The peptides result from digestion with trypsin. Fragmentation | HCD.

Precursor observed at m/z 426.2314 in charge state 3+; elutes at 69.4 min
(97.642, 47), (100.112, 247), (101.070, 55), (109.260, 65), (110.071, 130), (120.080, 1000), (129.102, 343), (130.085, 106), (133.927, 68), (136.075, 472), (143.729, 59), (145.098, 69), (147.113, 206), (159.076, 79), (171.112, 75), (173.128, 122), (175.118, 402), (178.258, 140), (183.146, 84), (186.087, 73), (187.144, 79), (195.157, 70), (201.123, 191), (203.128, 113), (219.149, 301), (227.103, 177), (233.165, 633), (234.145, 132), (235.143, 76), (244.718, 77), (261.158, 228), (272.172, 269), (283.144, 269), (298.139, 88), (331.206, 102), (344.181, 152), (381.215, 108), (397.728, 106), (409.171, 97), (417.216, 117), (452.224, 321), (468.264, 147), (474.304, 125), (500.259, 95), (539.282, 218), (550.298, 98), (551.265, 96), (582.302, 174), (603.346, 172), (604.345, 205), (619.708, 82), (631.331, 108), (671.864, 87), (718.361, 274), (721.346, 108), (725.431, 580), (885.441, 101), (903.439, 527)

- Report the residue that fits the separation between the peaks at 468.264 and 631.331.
  Taking the difference yields 163.067, in agreement with tyrosine (Y), residue mass 163.063.

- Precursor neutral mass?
  Neutral mass = 3 × (m/z − 1.00728) = 1275.672 Da.

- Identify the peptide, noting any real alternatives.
  * IFIGQSYHGVR	firm

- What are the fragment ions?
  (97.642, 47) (unknown), (100.112, 247) (unknown), (101.070, 55) (imm. Q), (109.260, 65) (unknown), (110.071, 130) (imm. H), (120.080, 1000) (imm. F), (129.102, 343) (unknown), (130.085, 106) (unknown), (133.927, 68) (unknown), (136.075, 472) (imm. Y), (143.729, 59) (unknown), (145.098, 69) (unknown), (147.113, 206) (unknown), (159.076, 79) (unknown), (171.112, 75) (int. IG), (173.128, 122) (unknown), (175.118, 402) (y1), (178.258, 140) (unknown), (183.146, 84) (unknown), (186.087, 73) (int. GQ), (187.144, 79) (unknown), (195.157, 70) (unknown), (201.123, 191) (unknown), (203.128, 113) (unknown), (219.149, 301) (unknown), (227.103, 177) (unknown), (233.165, 633) (a2), (234.145, 132) (unknown), (235.143, 76) (unknown), (244.718, 77) (unknown), (261.158, 228) (b2), (272.172, 269) (unknown), (283.144, 269) (unknown), (298.139, 88) (unknown), (331.206, 102) (y3), (344.181, 152) (unknown), (381.215, 108) (unknown), (397.728, 106) (unknown), (409.171, 97) (unknown), (417.216, 117) (unknown), (452.224, 321) (y8^2), (468.264, 147) (y4), (474.304, 125) (unknown), (500.259, 95) (unknown), (539.282, 218) (unknown), (550.298, 98) (unknown), (551.265, 96) (unknown), (582.302, 174) (y10^2), (603.346, 172) (unknown), (604.345, 205) (unknown), (619.708, 82) (unknown), (631.331, 108) (y5), (671.864, 87) (unknown), (718.361, 274) (y6), (721.346, 108) (unknown), (725.431, 580) (unknown), (885.441, 101) (unknown), (903.439, 527) (y8)